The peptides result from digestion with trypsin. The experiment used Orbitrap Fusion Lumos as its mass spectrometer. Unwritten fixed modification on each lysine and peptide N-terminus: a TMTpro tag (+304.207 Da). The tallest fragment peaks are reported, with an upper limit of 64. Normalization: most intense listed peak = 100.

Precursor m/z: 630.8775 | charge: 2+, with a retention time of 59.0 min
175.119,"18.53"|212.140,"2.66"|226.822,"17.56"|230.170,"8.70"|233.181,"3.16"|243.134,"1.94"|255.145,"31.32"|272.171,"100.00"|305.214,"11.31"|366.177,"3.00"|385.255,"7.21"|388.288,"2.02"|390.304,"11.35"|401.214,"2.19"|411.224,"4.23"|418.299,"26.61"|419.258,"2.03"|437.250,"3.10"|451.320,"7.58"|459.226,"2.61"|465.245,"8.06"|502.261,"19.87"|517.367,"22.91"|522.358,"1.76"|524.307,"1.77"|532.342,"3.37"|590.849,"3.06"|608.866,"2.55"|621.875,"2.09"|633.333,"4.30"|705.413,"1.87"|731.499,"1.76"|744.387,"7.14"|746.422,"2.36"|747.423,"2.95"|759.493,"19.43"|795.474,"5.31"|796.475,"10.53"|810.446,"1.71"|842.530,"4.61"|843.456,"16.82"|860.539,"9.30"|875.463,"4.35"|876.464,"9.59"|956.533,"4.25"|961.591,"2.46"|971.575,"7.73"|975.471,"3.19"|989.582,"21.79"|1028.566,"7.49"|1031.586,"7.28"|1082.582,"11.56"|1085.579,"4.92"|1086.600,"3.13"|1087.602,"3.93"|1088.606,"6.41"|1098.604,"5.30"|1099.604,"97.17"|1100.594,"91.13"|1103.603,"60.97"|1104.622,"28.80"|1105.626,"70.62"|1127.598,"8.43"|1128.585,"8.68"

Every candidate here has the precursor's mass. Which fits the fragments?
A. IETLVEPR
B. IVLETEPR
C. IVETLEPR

B. In terms of matched b and y ions, the counts are 7 for A, 11 for B and 9 for C.

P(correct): 99%
Fragment ions:
272.171  y2
255.145  y2-NH3
418.299  b1
517.367  b2
989.582  b6
502.261  y4
759.493  b4
175.119  y1
843.456  y7
390.304  a1
305.214  tag ion
860.539  b5
971.575  b6-H2O
744.387  y6
842.530  b5-H2O
961.591  a6
401.214  y3
621.875  precursor-H2O++
731.499  a4